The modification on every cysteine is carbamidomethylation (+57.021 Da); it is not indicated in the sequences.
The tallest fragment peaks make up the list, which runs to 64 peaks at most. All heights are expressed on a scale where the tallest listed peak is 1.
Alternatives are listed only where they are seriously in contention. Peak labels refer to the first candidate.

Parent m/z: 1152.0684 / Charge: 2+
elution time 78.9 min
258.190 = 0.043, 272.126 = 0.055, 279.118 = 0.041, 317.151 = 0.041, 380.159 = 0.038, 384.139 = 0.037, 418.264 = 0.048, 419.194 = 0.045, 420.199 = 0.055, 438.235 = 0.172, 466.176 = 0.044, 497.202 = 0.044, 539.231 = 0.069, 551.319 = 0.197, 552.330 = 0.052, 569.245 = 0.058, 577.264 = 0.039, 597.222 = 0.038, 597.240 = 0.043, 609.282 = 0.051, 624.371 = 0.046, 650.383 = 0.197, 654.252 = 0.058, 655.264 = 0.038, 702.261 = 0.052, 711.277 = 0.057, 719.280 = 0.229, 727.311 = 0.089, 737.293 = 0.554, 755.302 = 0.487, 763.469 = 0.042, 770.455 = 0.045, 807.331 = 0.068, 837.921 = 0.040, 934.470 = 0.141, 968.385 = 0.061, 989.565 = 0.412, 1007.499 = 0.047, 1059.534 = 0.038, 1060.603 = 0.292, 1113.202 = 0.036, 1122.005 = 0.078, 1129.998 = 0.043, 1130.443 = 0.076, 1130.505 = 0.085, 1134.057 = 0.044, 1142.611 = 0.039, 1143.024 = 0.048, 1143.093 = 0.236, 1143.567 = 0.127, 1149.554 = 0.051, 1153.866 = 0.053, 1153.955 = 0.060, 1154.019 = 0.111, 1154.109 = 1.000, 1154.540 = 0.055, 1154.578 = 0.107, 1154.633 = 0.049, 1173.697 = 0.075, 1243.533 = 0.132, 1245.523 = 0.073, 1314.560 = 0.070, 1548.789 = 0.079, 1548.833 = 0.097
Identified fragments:
438.235 y3 +YQK
551.319 y4 +L
650.383 y5 +V
763.469 y6 +I
989.565 y8 +PE
1060.603 y9 +A
1173.697 y10 +I
1548.833 y13 +PDY
1007.499 y17 2+
597.240 b5
654.252 b6 +G
755.302 b7 +T
1130.443 b10 +PDY
1243.533 b11 +I
1314.560 b12 +A
272.126 b3-H2O
419.194 b4-H2O
737.293 b7-H2O
727.311 a7
1143.567 precursor-NH3 2+
466.176 internal TFCG
Top candidate: TSTFCGTPDYIAPEIVLYQK
Posterior probability: 0.99
Modified residues: only the fixed ones | Bonds covered: 11 of 19 | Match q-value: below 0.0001 | Precursor neutral mass: 2302.122 Da

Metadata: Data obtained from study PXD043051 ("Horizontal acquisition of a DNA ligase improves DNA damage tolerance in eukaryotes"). Origin (species): Adineta vaga. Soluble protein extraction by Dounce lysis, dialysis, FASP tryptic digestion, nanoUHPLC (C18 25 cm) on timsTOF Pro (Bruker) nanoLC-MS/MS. Recorded for this sample: material: whole animal soluble protein extract. Digestion was done with trypsin. Spectrometer: timsTOF Pro.